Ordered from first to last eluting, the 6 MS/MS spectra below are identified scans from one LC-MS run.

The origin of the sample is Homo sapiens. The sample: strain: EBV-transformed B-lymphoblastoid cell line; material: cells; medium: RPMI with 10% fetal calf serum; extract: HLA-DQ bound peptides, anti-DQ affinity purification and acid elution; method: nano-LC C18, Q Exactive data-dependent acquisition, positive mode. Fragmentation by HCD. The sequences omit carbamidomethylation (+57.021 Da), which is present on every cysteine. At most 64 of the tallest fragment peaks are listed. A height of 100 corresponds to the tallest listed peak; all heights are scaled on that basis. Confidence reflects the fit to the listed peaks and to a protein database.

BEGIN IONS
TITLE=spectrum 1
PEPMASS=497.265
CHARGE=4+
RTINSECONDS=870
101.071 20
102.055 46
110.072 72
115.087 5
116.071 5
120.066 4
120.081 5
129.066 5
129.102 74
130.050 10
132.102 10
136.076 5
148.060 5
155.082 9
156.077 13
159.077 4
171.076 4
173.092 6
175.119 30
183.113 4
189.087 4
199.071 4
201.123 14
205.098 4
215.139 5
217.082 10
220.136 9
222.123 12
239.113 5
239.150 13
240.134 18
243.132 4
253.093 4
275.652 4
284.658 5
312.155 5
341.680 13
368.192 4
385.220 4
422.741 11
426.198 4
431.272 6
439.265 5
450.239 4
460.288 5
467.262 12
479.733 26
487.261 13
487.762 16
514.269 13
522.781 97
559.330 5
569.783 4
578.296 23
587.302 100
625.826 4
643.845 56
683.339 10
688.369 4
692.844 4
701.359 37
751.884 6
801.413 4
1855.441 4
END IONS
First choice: QKQVTDLEAEREQKQR [secure, 99%]
Ion assignments: 175.119: y1; 431.272: y3; 559.330: y4; 688.369: y5; 422.741: y6++; 487.261: y7++; 522.781: y8++; 587.302: y9++; 643.845: y10++; 701.359: y11++; 751.884: y12++; 801.413: y13++; 385.220: b3; 514.269: y8-NH3++; 578.296: y9-H2O++; 692.844: y11-NH3++; 239.150: b2-H2O; 240.134: b2-NH3; 120.081: b2-H2O++; 368.192: b3-NH3; 467.262: b4-NH3; 284.658: b5-NH3++; 683.339: b6-NH3; 341.680: b6-H2O++; 101.071: a1; 183.113: int. VT-H2O; 189.087: int. TD-CO; 199.071: int. TD-H2O; 201.123: int. VT; 215.139: int. LE-CO; 217.082: int. TD; 243.132: int. LE; 102.055: imm(E); 487.762: y7++ 13C

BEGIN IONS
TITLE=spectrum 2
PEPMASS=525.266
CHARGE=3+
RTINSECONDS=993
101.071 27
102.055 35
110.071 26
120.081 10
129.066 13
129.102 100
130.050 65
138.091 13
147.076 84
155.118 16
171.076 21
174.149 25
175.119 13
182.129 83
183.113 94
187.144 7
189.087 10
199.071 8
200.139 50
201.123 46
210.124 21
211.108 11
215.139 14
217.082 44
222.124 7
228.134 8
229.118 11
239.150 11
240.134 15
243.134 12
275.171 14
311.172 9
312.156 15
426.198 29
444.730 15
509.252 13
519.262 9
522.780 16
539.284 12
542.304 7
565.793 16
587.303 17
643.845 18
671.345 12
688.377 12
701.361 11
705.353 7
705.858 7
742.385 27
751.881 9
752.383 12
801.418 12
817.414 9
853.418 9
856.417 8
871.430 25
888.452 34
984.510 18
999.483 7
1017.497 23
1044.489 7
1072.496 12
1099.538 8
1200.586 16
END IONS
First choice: QVTDLEAEREQKQ [secure, 99%]
Ion assignments: 147.076: y1; 275.171: y2; 138.091: y2++; 688.377: y5; 817.414: y6; 888.452: y7; 444.730: y7++; 1017.497: y8; 509.252: y8++; 565.793: y9++; 228.134: b2; 129.066: y1-H2O; 130.050: y1-NH3; 671.345: y5-NH3; 871.430: y7-NH3; 999.483: y8-H2O; 210.124: b2-H2O; 211.108: b2-NH3; 311.172: b3-H2O; 312.156: b3-NH3; 426.198: b4-H2O; 539.284: b5-H2O; 705.353: b12-H2O++; 101.071: a1; 200.139: a2; 519.262: prec-H2O+++; 542.304: int. REQK; 102.055: imm(E); 705.858: b12-H2O++ 13C

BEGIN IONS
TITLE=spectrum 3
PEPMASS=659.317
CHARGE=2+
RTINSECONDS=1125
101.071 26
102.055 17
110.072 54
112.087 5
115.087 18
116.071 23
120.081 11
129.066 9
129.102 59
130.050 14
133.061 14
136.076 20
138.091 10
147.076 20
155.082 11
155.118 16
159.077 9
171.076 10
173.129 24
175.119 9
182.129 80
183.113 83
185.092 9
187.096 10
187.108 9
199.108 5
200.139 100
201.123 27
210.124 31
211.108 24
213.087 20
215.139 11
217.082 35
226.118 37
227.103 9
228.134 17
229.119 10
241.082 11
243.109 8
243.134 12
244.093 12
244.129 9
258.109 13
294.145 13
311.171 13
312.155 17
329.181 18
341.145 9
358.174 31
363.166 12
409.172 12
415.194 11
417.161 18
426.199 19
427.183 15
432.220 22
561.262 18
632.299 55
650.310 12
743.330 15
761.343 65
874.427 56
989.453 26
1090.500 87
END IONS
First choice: QVTDLEAEREQ [secure, 99%]
Ion assignments: 147.076: y1; 432.220: y3; 561.262: y4; 632.299: y5; 761.343: y6; 874.427: y7; 989.453: y8; 1090.500: y9; 228.134: b2; 329.181: b3; 129.066: y1-H2O; 130.050: y1-NH3; 258.109: y2-H2O; 415.194: y3-NH3; 743.330: y6-H2O; 210.124: b2-H2O; 211.108: b2-NH3; 311.171: b3-H2O; 312.155: b3-NH3; 426.199: b4-H2O; 427.183: b4-NH3; 101.071: a1; 200.139: a2; 650.310: prec-H2O++; 173.129: int. VT-CO; 183.113: int. VT-H2O; 201.123: int. VT; 215.139: int. LE-CO; 217.082: int. TD; 229.119: int. DL; 243.134: int. LE; 102.055: imm(E); 112.087: imm(R-NH3)

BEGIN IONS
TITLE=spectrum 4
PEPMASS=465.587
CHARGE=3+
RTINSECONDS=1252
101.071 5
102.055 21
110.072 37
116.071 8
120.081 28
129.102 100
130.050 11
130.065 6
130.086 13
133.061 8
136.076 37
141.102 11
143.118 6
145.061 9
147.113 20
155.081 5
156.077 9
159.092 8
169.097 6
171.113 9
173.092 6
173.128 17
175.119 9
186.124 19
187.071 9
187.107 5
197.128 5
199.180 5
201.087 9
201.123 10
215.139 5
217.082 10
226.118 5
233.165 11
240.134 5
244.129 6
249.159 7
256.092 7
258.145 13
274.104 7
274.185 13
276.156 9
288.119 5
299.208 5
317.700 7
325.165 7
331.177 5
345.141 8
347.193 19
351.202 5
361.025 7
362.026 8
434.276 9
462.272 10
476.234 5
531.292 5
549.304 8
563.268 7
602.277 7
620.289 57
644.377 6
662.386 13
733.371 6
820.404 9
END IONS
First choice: LGKYISIGSEAEK [secure, 99%]
Ion assignments: 147.113: y1; 276.156: y2; 347.193: y3; 476.234: y4; 563.268: y5; 620.289: y6; 733.371: y7; 820.404: y8; 171.113: b2; 299.208: b3; 462.272: b4; 662.386: b6; 129.102: y1-H2O; 130.086: y1-NH3; 258.145: y2-H2O; 602.277: y6-H2O; 141.102: b3-H2O++; 644.377: b6-H2O; 143.118: a2; 434.276: a4; 256.092: int. GSE-H2O; 274.104: int. GSE; 288.119: int. SEA; 345.141: int. GSEA; 102.055: imm(E); 136.076: imm(Y)

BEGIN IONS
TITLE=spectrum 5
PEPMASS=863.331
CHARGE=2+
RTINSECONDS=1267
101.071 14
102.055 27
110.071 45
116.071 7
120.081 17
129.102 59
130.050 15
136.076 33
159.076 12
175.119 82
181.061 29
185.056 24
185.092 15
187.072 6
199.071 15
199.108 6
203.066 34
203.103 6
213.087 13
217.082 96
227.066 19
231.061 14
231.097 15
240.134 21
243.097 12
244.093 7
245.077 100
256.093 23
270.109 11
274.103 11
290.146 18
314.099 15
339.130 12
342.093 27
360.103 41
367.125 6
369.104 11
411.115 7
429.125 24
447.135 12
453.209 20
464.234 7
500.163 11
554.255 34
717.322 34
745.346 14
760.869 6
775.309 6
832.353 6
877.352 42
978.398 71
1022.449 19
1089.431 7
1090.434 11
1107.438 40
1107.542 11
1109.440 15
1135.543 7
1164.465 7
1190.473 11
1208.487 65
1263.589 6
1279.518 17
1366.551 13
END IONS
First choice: DEDSATETCYTYDR [secure, 99%]
Ion assignments: 175.119: y1; 290.146: y2; 453.209: y3; 554.255: y4; 717.322: y5; 877.352: y6; 978.398: y7; 1107.438: y8; 1208.487: y9; 1279.518: y10; 1366.551: y11; 245.077: b2; 360.103: b3; 447.135: b4; 1089.431: y8-H2O; 1190.473: y9-H2O; 227.066: b2-H2O; 342.093: b3-H2O; 429.125: b4-H2O; 500.163: b5-H2O; 217.082: a2; 159.076: int. SA; 185.056: int. DS-H2O; 203.066: int. DS; 203.103: int. TE-CO; 213.087: int. TE-H2O; 231.097: int. TE; 256.093: int. DSA-H2O; 274.103: int. DSA; 102.055: imm(E); 136.076: imm(Y)

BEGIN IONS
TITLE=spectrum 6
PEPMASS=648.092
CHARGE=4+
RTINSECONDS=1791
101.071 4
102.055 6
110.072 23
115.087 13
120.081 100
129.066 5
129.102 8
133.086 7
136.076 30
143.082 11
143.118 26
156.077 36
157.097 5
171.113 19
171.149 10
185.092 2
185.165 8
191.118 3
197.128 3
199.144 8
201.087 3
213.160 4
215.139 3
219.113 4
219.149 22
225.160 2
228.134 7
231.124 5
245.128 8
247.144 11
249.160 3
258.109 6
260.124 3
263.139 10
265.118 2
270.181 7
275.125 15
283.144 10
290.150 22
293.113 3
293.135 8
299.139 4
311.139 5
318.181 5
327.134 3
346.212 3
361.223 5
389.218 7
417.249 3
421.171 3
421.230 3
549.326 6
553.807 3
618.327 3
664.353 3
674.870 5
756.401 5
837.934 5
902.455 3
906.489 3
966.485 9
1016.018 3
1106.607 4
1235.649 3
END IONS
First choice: AAFVVAVGAEYYLESLNKDKKHH [secure, 99%]
Ion assignments: 156.077: y1; 293.135: y2; 421.230: y3; 549.326: y4; 664.353: y5; 906.489: y7; 1106.607: y9; 553.807: y9++; 1235.649: y10; 618.327: y10++; 674.870: y11++; 756.401: y12++; 837.934: y13++; 902.455: y14++; 966.485: y16++; 1016.018: y17++; 143.082: b2; 290.150: b3; 389.218: b4; 275.125: y2-H2O; 115.087: a2; 361.223: a4; 101.071: int. GA-CO; 129.066: int. GA; 129.102: int. VG-CO; 143.118: int. VA-CO; 157.097: int. VG; 171.113: int. VA; 171.149: int. VV-CO; 191.118: int. AF-CO; 199.144: int. VV; 201.087: int. AE; 219.113: int. AF; 219.149: int. FV-CO; 228.134: int. LN; 247.144: int. FV; 258.109: int. GAE; 265.118: int. EY-CO; 270.181: int. VVA; 293.113: int. EY; 299.139: int. YY-CO; 318.181: int. AFV; 327.134: int. YY; 346.212: int. FVV; 417.249: int. AFVV; 421.171: int. GAEY; 102.055: imm(E); 110.072: imm(H); 120.081: imm(F); 136.076: imm(Y)